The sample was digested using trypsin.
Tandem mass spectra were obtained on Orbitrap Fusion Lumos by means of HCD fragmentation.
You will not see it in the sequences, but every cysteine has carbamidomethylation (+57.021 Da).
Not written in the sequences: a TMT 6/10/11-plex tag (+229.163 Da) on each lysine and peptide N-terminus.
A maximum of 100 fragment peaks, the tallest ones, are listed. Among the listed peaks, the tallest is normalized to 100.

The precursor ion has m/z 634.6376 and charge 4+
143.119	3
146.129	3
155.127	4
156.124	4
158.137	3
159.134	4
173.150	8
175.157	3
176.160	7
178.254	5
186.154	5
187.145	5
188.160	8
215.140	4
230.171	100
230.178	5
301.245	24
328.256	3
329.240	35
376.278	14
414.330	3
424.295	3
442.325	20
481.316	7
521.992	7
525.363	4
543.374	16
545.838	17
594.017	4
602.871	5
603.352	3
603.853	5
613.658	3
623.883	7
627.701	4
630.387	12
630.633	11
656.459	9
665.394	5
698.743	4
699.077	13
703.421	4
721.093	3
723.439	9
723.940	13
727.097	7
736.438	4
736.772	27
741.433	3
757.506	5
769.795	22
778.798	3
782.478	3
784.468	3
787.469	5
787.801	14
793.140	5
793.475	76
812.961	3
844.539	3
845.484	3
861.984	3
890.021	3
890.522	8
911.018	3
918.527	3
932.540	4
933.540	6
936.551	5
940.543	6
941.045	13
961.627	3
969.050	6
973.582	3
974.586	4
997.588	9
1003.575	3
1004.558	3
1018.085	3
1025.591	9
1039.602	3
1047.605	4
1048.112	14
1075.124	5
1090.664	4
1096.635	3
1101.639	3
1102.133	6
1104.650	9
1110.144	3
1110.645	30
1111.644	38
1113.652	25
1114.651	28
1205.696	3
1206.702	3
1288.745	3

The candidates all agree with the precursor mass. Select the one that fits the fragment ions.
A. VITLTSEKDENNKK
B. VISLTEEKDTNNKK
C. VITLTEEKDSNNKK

Final answer: A, VITLTSEKDENNKK.

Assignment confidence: almost certain
What each peak is: 230.171 [intact tag], 301.245 [a1], 329.240 [b1], 376.278 [y1], 414.330 [a2], 424.295 [y3++], 442.325 [b2], 481.316 [y4++], 525.363 [b3-H2O], 543.374 [b3], 545.838 [y5++], 603.352 [y6++], 603.853 [y6++ M+1], 630.387 [prec-NH3++++], 630.633 [prec-NH3++++ M+1], 656.459 [b4], 698.743 [y12+++], 723.439 [b9++], 723.940 [b9++ M+1], 736.438 [y13+++], 757.506 [b5], 844.539 [b6], 890.021 [y9++], 940.543 [y10++], 941.045 [y10++ M+1], 961.627 [y4], 973.582 [b7], 974.586 [b7 M+1], 1047.605 [y12++], 1090.664 [y5], 1205.696 [y6], 1206.702 [y6 M+1]